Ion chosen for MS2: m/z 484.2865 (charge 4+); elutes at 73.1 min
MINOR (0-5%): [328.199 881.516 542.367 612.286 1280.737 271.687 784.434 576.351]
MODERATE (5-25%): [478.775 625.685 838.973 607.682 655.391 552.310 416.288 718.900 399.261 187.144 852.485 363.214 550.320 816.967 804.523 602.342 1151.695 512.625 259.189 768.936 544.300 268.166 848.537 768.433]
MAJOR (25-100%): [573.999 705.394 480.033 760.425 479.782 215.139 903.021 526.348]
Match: LTAIVPVHFVGEEAPVKK
Reliability: 90%
Modifications: none | Monoisotopic mass: 1933.1037 Da | Mass error: +6.8 ppm | Explained intensity: 92% | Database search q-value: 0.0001 | Neutral mass: 1933.117 Da | Order not shown by the fragments: P6-H8, V10-G11, A14-V16
Peak assignments: a2 = 187.144; b2 = 215.139; z2 = 259.189; b3-H2O = 268.166; y5^2 = 271.687; z6^2 = 328.199; b4 = 399.261; c4 = 416.288; y9^2 = 478.775; prec-H2O^4 = 479.782; prec-NH3^4 = 480.033; y14^3 = 512.625; z5 = 526.348; y5 = 542.367; z10^2 = 544.300; y15^3 = 550.320; y10^2 = 552.310; y16^3 = 573.999; c11^2 = 576.351; y17^3 = 607.682; z6 = 655.391; c13^2 = 705.394; y13^2 = 718.900; z14^2 = 760.425; y14^2 = 768.433; y14^2 13C = 768.936; z7 = 784.434; z15^2 = 816.967; c16^2 = 838.973; c8 = 848.537; z16^2 = 852.485; c17^2 = 903.021; c11 = 1151.695; c12 = 1280.737

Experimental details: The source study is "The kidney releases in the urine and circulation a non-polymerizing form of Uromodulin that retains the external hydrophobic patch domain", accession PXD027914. Sample details: organism: Homo sapiens; method: Orbitrap Fusion Lumos, trypsin digest, EThcD. The protease here was trypsin. Fragmentation was done with EThcD.